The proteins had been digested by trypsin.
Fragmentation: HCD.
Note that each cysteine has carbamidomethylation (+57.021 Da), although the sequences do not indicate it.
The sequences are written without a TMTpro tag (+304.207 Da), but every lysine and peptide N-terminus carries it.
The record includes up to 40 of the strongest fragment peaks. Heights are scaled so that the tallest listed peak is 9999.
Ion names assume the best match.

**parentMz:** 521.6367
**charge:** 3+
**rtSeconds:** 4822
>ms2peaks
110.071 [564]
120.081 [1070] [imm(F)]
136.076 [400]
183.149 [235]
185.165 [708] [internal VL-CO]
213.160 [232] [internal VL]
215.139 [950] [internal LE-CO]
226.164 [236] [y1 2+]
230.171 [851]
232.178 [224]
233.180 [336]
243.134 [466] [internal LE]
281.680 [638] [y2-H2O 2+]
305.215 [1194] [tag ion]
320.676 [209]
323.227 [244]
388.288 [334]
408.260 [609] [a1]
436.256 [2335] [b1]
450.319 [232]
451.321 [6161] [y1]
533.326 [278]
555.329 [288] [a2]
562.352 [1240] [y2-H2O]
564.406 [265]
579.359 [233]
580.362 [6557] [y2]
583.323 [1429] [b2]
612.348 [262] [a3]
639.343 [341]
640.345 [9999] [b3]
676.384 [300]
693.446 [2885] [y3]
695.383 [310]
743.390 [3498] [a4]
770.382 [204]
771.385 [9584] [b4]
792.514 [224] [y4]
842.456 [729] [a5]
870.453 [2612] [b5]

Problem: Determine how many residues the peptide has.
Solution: It has 8 residues.

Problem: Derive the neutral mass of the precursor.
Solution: Result 1561.888 Da; calc: (m/z − 1.00728) × 3.

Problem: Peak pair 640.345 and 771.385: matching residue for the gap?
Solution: That is a gap of 131.040, so it matches methionine (M) (residue mass 131.040).

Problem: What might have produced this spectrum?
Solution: MFGMVLEK (0.99)